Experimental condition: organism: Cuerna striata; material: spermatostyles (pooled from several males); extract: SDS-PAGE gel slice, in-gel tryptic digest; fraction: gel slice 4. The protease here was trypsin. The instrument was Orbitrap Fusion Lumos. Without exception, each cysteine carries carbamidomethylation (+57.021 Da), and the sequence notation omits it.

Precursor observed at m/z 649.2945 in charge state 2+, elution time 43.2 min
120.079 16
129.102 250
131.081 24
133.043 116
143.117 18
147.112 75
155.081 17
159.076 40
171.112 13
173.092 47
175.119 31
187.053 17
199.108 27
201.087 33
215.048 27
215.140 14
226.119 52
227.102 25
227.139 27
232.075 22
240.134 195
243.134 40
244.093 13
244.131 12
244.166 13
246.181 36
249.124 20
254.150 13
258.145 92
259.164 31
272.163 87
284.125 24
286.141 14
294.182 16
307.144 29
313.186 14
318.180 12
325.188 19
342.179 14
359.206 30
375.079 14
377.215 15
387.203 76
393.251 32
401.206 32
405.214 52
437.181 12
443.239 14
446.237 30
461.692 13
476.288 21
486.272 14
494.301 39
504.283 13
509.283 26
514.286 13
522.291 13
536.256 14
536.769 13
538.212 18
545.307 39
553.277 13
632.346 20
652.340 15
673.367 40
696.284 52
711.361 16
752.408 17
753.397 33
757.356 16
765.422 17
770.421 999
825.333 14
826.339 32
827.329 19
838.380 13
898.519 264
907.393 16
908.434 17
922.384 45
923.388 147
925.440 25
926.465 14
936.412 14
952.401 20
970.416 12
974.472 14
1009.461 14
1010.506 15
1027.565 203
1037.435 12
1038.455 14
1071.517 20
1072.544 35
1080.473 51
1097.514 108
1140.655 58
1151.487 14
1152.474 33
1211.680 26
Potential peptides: unknown
Neutral mass: 1296.574 Da